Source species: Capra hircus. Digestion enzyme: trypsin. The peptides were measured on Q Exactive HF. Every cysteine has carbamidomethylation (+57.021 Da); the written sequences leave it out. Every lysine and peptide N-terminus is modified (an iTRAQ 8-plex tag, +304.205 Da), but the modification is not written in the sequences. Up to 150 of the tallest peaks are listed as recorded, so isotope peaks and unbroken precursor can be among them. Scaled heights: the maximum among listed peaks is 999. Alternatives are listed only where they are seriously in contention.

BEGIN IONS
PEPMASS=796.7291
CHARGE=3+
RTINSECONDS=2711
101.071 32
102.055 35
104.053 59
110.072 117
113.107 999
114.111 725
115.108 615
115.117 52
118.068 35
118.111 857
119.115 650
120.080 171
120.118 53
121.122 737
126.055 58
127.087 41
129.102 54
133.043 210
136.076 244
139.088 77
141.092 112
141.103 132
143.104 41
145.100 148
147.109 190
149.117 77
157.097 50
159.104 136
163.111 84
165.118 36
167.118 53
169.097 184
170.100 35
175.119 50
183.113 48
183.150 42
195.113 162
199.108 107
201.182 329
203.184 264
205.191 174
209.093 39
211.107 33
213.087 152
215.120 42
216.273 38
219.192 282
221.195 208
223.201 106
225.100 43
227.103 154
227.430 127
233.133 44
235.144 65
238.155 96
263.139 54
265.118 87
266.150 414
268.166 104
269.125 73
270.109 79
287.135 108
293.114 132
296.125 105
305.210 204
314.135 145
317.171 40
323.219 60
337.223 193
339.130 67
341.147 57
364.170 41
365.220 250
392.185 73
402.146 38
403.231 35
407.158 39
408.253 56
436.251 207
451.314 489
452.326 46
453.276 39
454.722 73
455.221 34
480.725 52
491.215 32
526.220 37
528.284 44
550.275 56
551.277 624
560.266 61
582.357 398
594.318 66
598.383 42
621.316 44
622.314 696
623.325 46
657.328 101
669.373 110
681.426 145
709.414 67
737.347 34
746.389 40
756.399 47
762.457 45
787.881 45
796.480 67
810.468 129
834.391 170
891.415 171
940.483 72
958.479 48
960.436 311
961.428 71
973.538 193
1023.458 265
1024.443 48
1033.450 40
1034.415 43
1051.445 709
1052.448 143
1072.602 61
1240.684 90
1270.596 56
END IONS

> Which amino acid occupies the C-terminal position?
K (lysine).

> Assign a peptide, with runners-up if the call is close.
MDAPDGCPPAVYEVMK - firm

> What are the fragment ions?
- 113.107: tag reporter
- 118.111: tag reporter
- 121.122: tag reporter
- 114.111: tag reporter
- 1051.445: b7
- 622.314: b3
- 119.115: tag reporter
- 551.277: b2
- 115.108: tag reporter
- 451.314: y1
- 266.150: internal-PPA
- 582.357: y2
- 136.076: imm Y
- 133.043: imm C(cam)
- 436.251: b1
- 305.210: tag ion
- 973.538: y5
- 891.415: b6
- 834.391: b5
- 681.426: y3
- 1052.448: b7 isotope
- 810.468: y4
- 669.373: y9++
- 268.166: internal-PAV
- 1240.684: y8
- 270.109: internal-PDG
- 594.318: a3
- 560.266: internal-PAVYE
- 1072.602: y6
- 104.053: imm M
- 341.147: internal-APDG
- 408.253: a1
- 120.118: tag reporter
- 115.117: tag reporter
- 528.284: y6-NH3++
- 102.055: imm E

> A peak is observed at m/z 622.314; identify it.
For m/z 622.314, the assignment is b3: the first 3 residues (MDA), charge 1+.